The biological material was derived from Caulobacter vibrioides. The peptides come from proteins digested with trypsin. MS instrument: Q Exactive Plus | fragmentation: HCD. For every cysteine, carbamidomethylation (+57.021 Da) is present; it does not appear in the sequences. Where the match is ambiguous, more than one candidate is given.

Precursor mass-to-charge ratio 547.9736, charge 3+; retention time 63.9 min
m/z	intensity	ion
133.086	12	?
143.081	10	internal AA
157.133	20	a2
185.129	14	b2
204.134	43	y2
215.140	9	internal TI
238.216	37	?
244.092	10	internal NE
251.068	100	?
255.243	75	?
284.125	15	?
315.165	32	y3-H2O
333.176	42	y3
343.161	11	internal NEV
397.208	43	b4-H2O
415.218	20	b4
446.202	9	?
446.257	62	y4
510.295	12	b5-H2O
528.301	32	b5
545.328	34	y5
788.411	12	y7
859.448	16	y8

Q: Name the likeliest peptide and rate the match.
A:
1. IAETIIAAANEVIEGK (99%)

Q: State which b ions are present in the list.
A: b2, b4 and b5.

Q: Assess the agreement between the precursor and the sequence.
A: Theoretical m/z = 547.9734, thus error = +0.3 ppm.

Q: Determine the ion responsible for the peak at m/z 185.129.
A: The peak at m/z 185.129 is b2: the first 2 residues (IA), charge 1+.

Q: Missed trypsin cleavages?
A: It has none.